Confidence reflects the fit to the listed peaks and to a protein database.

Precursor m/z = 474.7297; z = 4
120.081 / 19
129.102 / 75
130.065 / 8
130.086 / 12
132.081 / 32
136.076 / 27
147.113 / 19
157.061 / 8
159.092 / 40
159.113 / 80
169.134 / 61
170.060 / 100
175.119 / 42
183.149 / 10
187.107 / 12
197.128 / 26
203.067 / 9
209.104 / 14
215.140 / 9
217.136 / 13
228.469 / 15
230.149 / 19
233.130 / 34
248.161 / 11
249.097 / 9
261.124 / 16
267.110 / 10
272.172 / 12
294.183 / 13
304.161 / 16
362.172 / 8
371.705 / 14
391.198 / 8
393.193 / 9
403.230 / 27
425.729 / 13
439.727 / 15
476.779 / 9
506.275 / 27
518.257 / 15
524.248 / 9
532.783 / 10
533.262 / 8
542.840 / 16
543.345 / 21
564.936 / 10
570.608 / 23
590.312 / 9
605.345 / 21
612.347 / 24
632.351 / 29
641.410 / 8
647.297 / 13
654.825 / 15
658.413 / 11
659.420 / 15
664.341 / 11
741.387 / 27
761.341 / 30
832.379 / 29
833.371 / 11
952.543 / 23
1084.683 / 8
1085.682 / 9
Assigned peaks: 175.119 y1; 304.161 y2; 403.230 y3; 518.257 y4; 647.297 y5; 761.341 y6; 832.379 y7; 570.608 y14^3; 272.172 a2; 159.092 Imm-W
Ranked matches:
- WLRNIDEHANEDVER, 99%
Modifications: none | Theoretical neutral mass: 1894.8922 Da | Intensity explained: 19% | Backbone bonds with an ion: 8 of 14 | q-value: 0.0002 | From protein: Ras-related protein Rab-10 (RAB10, P61026) | Location: 103-117 | Protein's organism: Homo sapiens | Measured neutral mass: 1894.890 Da | Order not shown by the fragments: L2-H8

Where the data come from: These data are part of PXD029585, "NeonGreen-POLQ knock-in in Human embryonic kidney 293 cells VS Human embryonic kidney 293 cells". organism=Homo sapiens. Sample conditions: strain: HEK-293T; material: nuclear extract; extract: mNeonGreen-Trap immunoprecipitation. The proteins were cleaved with trypsin. How were the spectra acquired? On Orbitrap Exploris 480, using HCD.